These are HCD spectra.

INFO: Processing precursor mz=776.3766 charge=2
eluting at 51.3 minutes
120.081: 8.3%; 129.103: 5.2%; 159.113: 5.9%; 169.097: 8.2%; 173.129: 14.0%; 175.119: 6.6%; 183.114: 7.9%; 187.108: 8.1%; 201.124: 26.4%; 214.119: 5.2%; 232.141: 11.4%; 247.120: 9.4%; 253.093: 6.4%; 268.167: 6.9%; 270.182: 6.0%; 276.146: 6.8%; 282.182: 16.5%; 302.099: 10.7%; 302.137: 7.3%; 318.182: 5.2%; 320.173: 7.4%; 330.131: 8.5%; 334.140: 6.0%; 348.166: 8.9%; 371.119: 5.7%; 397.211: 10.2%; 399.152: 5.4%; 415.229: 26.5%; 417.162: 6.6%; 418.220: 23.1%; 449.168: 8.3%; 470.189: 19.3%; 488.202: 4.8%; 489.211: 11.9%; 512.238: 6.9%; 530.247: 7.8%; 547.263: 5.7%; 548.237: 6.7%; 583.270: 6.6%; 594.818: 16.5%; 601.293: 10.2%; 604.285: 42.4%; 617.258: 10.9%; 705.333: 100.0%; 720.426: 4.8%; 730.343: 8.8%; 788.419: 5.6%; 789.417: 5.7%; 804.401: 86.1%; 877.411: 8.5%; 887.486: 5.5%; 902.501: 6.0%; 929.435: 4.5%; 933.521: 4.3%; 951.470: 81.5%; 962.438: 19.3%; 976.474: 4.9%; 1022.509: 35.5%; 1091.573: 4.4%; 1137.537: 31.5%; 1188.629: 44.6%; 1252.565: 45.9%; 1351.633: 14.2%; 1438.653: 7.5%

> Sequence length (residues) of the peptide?
14 residues long.

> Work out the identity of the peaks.
y1 +R 175.119
y2 +G 232.141
y3 +W 418.220
y4 +E 547.263
y5 +G 604.285
y6 +T 705.333
y7 +V 804.401
y8 +F 951.470
y9 +A 1022.509
y10 +D 1137.537
y11 +N[Deamidated] 1252.565
y12 +V 1351.633
y13 +S 1438.653
b2 +LS 201.124
b5 +VN[Deamidated]D 530.247
b2-H2O 183.114
b3-H2O 282.182
b4-H2O 397.211
b5-H2O 512.238
b6-H2O 583.270
b7-H2O 730.343
a2 173.129
SV-CO internal 159.113
SV-H2O internal 169.097
SV internal 187.108
N[Deamidated]DA internal 302.099
SVN[Deamidated] internal 302.137
AFV internal 318.182
VN[Deamidated]D internal 330.131
DAF internal 334.140
SVN[Deamidated]D internal 417.162
N[Deamidated]DAF internal 449.168
F immonium 120.081

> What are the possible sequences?
LSVN[Deamidated]DAFVTGEWGR
Reliability: 99%

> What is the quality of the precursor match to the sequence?
Compared with the calculated m/z (776.3755), the error amounts to +1.4 ppm.

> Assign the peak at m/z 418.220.
m/z 418.220, ion y3, the last 3 residues (WGR), charge 1+.

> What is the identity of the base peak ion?
The peak at m/z 705.333 is the ion y6, which here means the last 6 residues (TGEWGR), charge 1+.